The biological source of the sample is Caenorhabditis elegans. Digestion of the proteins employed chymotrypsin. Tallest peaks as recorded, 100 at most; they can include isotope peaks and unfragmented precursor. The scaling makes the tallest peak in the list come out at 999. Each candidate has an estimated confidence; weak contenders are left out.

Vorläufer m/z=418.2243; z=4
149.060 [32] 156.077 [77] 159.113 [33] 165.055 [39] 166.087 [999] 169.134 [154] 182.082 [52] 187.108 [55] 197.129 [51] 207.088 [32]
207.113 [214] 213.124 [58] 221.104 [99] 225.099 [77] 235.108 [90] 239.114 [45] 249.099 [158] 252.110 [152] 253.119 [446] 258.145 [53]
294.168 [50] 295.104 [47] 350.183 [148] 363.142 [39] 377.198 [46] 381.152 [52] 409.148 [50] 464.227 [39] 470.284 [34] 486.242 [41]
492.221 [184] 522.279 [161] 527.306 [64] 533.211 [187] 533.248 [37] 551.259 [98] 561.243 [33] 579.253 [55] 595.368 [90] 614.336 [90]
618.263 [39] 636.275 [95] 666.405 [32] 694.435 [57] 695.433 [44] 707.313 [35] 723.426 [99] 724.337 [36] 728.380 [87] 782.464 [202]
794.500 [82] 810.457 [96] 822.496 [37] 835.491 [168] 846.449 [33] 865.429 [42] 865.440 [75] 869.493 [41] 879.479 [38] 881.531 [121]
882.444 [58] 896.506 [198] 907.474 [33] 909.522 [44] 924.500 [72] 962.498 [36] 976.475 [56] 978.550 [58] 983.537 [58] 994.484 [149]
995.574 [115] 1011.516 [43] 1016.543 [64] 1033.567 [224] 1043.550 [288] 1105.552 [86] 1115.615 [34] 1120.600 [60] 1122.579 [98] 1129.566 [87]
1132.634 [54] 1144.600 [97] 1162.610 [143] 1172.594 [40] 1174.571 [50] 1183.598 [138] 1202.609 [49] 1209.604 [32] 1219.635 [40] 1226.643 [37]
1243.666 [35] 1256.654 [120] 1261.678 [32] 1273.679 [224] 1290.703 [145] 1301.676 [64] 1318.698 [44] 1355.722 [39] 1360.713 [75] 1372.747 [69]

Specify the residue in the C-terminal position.
Phenylalanine, F.

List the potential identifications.
1. KEHNSGANRKPVVSF (confident)

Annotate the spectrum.
166.087 [y_1]; 235.108 [y_2-18]; 253.119 [y_2]; 258.145 [b_2]; 363.142 [internal EHN-18]; 377.198 [b_3-18]; 381.152 [internal EHN]; 470.284 [internal ANRK]; 492.221 [b_4-17]; 579.253 [b_5-17]; 636.275 [b_6-17]; 707.313 [b_7-17]; 724.337 [b_7]; 976.475 [b_9-18]; 994.484 [b_9]; 1105.552 [b_10-17]; 1122.579 [b_10]; 1202.609 [b_11-17]; 1219.635 [b_11]; 1290.703 [a_12]; 1301.676 [b_12-17]; 1318.698 [b_12]

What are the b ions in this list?
b2, b7, b9, b10, b11 and b12.

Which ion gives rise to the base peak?
m/z 166.087 corresponds to y_1, i.e. the last residue (F), charge 1+.